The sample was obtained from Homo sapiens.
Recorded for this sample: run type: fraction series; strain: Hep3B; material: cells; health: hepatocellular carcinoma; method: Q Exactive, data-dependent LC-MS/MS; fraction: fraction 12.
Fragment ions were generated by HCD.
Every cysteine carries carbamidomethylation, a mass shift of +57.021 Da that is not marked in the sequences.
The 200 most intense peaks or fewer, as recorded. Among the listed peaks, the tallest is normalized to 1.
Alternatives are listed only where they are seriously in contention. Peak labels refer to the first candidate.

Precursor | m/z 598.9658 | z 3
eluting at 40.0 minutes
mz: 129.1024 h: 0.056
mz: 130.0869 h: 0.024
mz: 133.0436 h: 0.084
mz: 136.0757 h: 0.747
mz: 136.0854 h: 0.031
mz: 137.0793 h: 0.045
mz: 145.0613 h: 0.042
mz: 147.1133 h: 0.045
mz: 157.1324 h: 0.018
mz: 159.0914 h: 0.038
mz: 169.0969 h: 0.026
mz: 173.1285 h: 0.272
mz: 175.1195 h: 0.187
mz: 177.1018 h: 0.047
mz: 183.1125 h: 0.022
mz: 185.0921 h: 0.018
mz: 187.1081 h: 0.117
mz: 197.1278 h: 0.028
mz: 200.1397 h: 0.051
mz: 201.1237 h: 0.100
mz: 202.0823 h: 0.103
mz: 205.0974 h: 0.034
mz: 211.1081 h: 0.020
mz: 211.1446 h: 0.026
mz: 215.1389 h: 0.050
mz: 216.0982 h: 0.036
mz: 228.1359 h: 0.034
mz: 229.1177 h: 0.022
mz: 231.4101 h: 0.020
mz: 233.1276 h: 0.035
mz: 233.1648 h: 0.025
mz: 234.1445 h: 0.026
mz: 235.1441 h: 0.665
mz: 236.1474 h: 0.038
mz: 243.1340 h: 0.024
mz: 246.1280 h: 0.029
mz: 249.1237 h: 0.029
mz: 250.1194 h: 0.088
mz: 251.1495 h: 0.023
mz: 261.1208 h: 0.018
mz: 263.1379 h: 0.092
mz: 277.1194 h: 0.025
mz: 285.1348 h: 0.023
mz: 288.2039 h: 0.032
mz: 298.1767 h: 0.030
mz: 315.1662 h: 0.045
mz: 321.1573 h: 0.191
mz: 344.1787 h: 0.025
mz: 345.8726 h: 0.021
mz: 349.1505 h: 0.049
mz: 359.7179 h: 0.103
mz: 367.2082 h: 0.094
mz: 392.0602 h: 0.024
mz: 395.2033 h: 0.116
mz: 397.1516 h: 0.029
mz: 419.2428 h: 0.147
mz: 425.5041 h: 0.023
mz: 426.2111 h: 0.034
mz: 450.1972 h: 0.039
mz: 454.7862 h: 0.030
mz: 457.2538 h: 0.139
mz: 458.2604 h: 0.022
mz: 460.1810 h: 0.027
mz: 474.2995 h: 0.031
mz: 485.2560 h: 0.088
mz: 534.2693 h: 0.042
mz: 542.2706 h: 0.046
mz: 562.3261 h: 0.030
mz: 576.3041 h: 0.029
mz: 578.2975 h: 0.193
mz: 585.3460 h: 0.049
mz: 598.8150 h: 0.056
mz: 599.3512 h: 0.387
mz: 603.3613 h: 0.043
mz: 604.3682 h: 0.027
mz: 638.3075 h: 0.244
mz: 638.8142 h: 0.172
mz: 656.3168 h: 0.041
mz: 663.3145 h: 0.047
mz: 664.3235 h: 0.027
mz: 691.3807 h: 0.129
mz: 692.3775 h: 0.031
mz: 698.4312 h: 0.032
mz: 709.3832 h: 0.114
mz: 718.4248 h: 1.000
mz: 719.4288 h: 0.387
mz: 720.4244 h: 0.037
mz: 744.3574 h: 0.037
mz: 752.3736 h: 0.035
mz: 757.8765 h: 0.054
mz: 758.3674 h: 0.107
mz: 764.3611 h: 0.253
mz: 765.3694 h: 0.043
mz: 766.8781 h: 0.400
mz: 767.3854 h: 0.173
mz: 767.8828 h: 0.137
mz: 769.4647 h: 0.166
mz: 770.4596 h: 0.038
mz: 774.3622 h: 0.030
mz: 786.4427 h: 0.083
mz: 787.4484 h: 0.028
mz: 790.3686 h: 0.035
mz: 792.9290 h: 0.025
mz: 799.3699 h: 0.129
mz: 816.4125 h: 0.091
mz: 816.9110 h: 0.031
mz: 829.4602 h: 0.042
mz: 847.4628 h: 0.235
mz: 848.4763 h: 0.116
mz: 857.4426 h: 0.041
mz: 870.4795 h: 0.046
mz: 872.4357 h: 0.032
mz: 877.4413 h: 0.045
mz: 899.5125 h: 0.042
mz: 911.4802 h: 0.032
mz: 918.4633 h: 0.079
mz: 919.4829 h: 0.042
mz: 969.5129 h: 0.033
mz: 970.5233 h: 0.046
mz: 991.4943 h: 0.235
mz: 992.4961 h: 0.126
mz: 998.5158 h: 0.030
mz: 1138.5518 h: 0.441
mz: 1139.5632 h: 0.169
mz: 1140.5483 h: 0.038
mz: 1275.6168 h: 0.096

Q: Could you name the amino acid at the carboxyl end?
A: Arginine, symbol R.

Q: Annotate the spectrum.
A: 175.1195 is y1; 288.2039 is y2; 419.2428 is y3; 534.2693 is y4; 663.3145 is y5; 764.3611 is y6; 877.4413 is y7; 991.4943 is y8; 1138.5518 is y9; 1275.6168 is y10; 638.3075 is y10++; 766.8781 is y13++; 816.4125 is y14++; 263.1379 is b2; 757.8765 is y13-H2O++; 758.3674 is y13-NH3++; 235.1441 is a2; 145.0613 is int(GS); 173.1285 is int(SL-CO); 183.1125 is int(SL-H2O); 197.1278 is int(IT-H2O); 200.1397 is int(NI-CO); 201.1237 is int(SL); 215.1389 is int(IT); 228.1359 is int(NI); 251.1495 is int(LH); 285.1348 is int(HF); 344.1787 is int(ITE); 395.2033 is int(GSLH); 136.0757 is immonium Y; 137.0793 is immonium Y isotope; 236.1474 is a2 isotope; 638.8142 is y10++ isotope; 664.3235 is y5 isotope; 765.3694 is y6 isotope; 767.3854 is y13++ isotope; 767.8828 is y13++ 2nd isotope; 816.9110 is y14++ isotope; 992.4961 is y8 isotope; 1139.5632 is y9 isotope

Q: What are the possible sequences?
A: YVGSLHFNITEDMLR
Chance of being right: 99%
Also possible: none close